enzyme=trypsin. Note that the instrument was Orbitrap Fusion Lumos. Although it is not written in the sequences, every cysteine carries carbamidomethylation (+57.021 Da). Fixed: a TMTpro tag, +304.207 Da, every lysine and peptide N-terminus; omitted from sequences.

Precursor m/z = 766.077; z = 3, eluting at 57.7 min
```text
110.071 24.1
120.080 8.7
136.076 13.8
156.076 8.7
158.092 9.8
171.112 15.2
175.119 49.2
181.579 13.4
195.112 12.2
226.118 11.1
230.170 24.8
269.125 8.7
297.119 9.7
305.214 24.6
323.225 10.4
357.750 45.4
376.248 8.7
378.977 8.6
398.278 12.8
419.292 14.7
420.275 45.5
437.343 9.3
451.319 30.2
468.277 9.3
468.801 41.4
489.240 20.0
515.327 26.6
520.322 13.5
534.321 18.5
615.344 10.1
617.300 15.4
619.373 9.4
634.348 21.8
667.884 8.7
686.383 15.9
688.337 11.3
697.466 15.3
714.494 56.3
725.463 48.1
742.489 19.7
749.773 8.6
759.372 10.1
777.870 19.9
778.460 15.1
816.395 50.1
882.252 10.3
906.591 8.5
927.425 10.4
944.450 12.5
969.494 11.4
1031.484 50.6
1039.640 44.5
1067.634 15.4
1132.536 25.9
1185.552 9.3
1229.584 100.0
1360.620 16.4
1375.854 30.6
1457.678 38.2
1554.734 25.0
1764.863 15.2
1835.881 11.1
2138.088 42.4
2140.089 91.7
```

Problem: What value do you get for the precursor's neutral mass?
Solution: With 1.00728 as the proton mass, (m/z − 1.00728) × 3 = 2295.209 Da.

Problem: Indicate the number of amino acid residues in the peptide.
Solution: Its length is 19 residues.

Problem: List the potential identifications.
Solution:
1. RAPLPPMPTSQGAAQGQER | 99%

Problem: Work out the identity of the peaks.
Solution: {"y12": 1229.584, "a4": 714.494, "y10": 1031.484, "y8": 816.395, "y1": 175.119, "b4-NH3": 725.463, "b5++": 420.275, "a7": 1039.640, "b6++": 468.801, "y14": 1457.678, "b2-NH3": 515.327, "y11": 1132.536, "y15": 1554.734, "cleaved tag": 305.214, "y4": 489.240, "y15++": 777.870, "b4": 742.489, "b7++": 534.321, "y13": 1360.620, "y5": 617.300, "b7": 1067.634, "y17": 1764.863, "y9": 944.450, "int PP": 195.112, "y6": 688.337, "y9-NH3": 927.425, "y7": 759.372, "y1-NH3": 158.092, "b10-H2O++": 667.884}

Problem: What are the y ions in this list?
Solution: y1, y4, y5, y6, y7, y8, y9, y10, y11, y12, y13, y14, y15 and y17.

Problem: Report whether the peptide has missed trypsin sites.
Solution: Missed after R1; count 1.